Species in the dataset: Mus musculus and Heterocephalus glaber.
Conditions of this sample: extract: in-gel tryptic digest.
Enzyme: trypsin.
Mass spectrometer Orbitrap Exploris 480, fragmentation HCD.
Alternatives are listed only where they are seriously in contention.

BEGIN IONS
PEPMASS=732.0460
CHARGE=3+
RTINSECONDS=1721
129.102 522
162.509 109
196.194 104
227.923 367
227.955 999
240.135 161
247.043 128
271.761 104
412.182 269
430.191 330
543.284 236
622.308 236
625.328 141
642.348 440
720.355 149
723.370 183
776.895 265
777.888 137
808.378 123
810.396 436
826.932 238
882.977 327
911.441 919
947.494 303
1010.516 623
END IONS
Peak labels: y6 at 622.31 | y7 at 723.37 | y8 at 810.40 | y9 at 911.44 | y10 at 1010.52 | y14++ at 720.36 | y15++ at 776.90 | y17++ at 882.98 | y18++ at 947.49 | b4 at 430.19 | b5 at 543.28 | b6 at 642.35 | b4-H2O at 412.18 | b6-NH3 at 625.33
Interpretation: GDKELVIGDEKVTSTGTTTSR (prob. 0.99)
Molecular formula: C90H156N26O37
Bond coverage: 10 of 20
Measured neutral mass: 2193.116 Da
Residues whose order the peaks leave open: G1-K3, G8-K11, G16-R21